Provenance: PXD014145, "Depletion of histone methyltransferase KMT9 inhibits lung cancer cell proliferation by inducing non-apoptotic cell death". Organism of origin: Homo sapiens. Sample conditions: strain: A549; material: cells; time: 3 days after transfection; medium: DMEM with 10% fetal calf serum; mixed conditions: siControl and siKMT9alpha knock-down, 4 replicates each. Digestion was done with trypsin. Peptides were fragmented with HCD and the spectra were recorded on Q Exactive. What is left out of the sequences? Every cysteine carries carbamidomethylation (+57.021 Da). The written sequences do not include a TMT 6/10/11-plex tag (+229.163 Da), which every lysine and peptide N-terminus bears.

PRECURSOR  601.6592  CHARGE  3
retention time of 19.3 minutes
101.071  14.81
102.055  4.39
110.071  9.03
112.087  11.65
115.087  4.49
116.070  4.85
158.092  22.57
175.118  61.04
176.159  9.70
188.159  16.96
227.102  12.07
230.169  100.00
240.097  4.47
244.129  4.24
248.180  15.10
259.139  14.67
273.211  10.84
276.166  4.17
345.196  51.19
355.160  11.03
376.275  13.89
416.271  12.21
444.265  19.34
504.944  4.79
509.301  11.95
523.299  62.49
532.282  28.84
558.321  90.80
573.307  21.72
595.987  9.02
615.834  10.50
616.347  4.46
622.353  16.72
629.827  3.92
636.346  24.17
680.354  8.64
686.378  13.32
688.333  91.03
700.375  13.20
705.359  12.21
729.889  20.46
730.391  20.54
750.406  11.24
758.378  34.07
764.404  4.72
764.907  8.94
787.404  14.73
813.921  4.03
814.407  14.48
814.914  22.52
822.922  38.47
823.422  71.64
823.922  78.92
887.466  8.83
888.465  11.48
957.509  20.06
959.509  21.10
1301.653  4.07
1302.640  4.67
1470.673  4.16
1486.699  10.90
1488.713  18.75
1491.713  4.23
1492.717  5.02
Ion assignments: 230.169 is whole tag; 688.333 is b4; 558.321 is y7^2; 523.299 is b5^2; 175.118 is y1; 345.196 is b1; 758.378 is y6; 532.282 is y4; 636.346 is b7^2; 158.092 is y1-NH3; 573.307 is b3; 730.391 is y10^2 isotope; 729.889 is y10^2; 444.265 is b2; 101.071 is imm Q; 259.139 is y2-NH3; 700.375 is b8^2; 416.271 is a2; 227.102 is int PE; 112.087 is imm R-NH3; 355.160 is int PEQ; 615.834 is y8^2; 595.987 is precursor-NH3^3; 680.354 is y9^2; 764.404 is b9^2; 102.055 is imm E; 276.166 is y2
Proposed peptides:
1. DVEDKPEQQTR [0.99]
Modified residues: only the fixed ones
Chemical formula: C70[13C]8H129N19[15N]2O27
Theoretical neutral mass: 1801.9576 Da
Intensity explained: 59%
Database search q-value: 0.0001
Species: Homo sapiens
Neutral mass: 1801.956 Da